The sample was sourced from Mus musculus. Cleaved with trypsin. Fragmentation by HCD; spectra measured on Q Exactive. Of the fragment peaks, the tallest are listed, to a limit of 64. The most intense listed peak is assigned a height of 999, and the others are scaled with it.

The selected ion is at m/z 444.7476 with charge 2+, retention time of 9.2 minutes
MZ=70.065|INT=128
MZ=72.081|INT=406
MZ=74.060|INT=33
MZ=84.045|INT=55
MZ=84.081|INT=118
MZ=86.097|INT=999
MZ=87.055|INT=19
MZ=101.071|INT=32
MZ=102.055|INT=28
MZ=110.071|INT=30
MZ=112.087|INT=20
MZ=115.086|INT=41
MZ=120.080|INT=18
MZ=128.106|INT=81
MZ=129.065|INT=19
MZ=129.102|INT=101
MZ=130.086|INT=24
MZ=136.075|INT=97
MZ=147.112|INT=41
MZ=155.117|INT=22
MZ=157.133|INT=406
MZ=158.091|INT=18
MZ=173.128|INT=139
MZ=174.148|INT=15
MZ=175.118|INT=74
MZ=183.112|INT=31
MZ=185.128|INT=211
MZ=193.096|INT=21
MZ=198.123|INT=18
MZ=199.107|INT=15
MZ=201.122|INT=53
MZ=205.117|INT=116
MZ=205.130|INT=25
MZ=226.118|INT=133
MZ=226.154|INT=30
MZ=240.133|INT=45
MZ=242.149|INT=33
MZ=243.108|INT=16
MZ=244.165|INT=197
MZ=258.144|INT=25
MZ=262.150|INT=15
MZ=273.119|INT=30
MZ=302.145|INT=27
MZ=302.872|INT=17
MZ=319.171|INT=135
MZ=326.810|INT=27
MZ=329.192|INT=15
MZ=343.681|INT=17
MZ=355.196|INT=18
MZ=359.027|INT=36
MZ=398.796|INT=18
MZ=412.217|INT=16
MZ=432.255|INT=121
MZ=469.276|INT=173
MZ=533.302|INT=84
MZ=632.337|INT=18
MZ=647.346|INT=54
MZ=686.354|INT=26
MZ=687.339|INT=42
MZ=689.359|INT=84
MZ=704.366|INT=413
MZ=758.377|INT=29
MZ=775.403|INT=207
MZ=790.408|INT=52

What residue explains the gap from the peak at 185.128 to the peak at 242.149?
Peak-to-peak difference 57.021; matches glycine (G), residue mass 57.021.

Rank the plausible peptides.
LAGNTLGSR
Confidence in the match: 99%
Alternative assignments: none

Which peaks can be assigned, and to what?
86.097 -> immonium L/I | 704.366 -> y7 | 157.133 -> a2 | 185.128 -> b2 | 775.403 -> y8 | 319.171 -> y3 | 432.255 -> y4 | 533.302 -> y5 | 175.118 -> y1 | 647.346 -> y6 | 240.133 -> internal LGS-18 | 687.339 -> y7-17 | 242.149 -> b3 | 74.060 -> immonium T | 101.071 -> internal AG-28 | 273.119 -> internal GNT | 758.377 -> y8-17 | 302.145 -> y3-17 | 686.354 -> y7-18 | 258.144 -> internal LGS | 112.087 -> immonium R-17 | 87.055 -> immonium N | 129.065 -> internal AG | 158.091 -> y1-17 | 343.681 -> y7-18^2 | 243.108 -> internal AGN | 262.150 -> y2